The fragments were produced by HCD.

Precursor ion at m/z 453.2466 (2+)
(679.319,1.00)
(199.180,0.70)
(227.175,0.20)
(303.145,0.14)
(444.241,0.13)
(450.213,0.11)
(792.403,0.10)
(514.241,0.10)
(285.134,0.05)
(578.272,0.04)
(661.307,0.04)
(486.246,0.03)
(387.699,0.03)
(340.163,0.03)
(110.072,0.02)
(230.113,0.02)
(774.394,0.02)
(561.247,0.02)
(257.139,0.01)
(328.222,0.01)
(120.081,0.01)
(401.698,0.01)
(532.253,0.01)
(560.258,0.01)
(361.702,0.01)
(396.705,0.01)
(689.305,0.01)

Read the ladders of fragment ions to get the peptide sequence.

The 2+ precursor at m/z 453.2466 corresponds to a neutral mass of 904.479 Da.

Here is the y series, read from the C-terminus and starting from water plus a proton (19.018):
y2 303.145: +284.127 = possibly F + H
y3 450.213: +147.068 = F
y4 578.272: +128.059 = Q
y5 679.319: +101.047 = T
y6 792.403: +113.084 = L/I
Difference between MH+ and the last y ion: 113.08 = L/I

From a start of one proton (1.007), the b ions read from the N-terminal end:
b2 227.175: +226.168 = a mass that would fit L/I + L/I
b3 328.222: +101.047 = T

Partial sequence: LLTQF[284.127]. L is written for L/I.

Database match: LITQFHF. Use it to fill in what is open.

HF weighs 284.127, for the gap of 284.127.
The peptide's calculated mass is 904.481 Da.

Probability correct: 99%
Ion assignments: 303.145 [y2], 450.213 [y3], 578.272 [y4], 679.319 [y5], 340.163 [y5(2+)], 792.403 [y6], 396.705 [y6(2+)], 227.175 [b2], 328.222 [b3], 285.134 [y2-H2O], 560.258 [y4-H2O], 561.247 [y4-NH3], 661.307 [y5-H2O], 774.394 [y6-H2O], 387.699 [y6-H2O(2+)], 361.702 [b6-H2O(2+)], 199.180 [a2], 444.241 [parent-H2O(2+)], 230.113 [internal TQ], 514.241 [internal TQFH], 110.072 [imm(H)], 120.081 [imm(F)]